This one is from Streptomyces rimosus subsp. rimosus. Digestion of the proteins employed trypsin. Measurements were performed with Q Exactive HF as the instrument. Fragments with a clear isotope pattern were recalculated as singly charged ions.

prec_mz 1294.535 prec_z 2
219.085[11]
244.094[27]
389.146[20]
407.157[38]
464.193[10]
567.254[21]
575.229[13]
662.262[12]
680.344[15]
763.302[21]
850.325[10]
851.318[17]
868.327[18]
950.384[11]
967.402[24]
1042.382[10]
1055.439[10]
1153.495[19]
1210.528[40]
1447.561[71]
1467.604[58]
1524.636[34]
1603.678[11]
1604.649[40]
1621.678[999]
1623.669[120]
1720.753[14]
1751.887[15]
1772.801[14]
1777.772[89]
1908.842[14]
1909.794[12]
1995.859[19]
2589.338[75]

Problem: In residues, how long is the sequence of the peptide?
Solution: Residue count: 22.

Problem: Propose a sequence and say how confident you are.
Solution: ENYWSMGVPGPC[Carbamidomethyl]GPC[Carbamidomethyl]SEINYDR, 99%

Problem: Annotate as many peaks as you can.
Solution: 567.254 = y4 | 680.344 = y5 | 1153.495 = y9 | 1210.528 = y10 | 1467.604 = y12 | 1524.636 = y13 | 1621.678 = y14 | 1720.753 = y15 | 1777.772 = y16 | 1995.859 = y18 | 244.094 = b2 | 407.157 = b3 | 868.327 = b7 | 967.402 = b8 | 1603.678 = y14-H2O | 1604.649 = y14-NH3 | 389.146 = b3-H2O | 575.229 = b4-H2O | 662.262 = b5-H2O | 850.325 = b7-H2O | 851.318 = b7-NH3 | 950.384 = b8-NH3 | 464.193 = NYW internal

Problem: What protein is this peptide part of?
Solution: Alanine--tRNA ligase (alaS2, A0ABY3ZA84), residues 157 to 178.

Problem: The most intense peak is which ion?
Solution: At m/z 1621.678: y14, corresponding to the last 14 residues (PGPCGPCSEINYDR), charge 1+.